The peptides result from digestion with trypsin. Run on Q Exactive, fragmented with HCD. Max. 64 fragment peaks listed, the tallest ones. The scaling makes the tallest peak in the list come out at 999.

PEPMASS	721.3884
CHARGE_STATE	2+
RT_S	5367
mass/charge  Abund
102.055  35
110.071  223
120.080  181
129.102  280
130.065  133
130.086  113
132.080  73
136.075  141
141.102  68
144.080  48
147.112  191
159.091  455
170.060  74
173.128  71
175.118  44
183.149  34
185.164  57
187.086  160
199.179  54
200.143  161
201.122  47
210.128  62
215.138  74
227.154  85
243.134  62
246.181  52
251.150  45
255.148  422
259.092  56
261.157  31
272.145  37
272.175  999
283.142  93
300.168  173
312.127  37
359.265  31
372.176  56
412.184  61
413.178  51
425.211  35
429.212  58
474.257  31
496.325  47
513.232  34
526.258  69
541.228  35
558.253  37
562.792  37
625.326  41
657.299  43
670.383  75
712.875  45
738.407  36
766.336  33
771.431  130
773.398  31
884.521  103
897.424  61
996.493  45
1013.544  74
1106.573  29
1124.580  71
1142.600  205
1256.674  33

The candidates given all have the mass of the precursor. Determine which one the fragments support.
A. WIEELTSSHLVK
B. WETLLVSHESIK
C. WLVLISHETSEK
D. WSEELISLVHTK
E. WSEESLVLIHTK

Choice A, WIEELTSSHLVK.

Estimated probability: 0.99
Labelled peaks:
147.112  y1 +K
246.181  y2 +V
359.265  y3 +L
496.325  y4 +H
670.383  y6 +SS
771.431  y7 +T
884.521  y8 +L
1013.544  y9 +E
1142.600  y10 +E
300.168  b2 +WI
429.212  b3 +E
558.253  b4 +E
129.102  y1-18
130.086  y1-17
1124.580  y10-18
562.792  y10-18(2+)
272.175  a2
712.875  parent-17(2+)
215.138  internal-LT
243.134  internal-IE
251.150  internal-HL
259.092  internal-EE
312.127  internal-SSH
372.176  internal-IEE
413.178  internal-TSSH
425.211  internal-SSHL
102.055  immonium E
110.071  immonium H
159.091  immonium W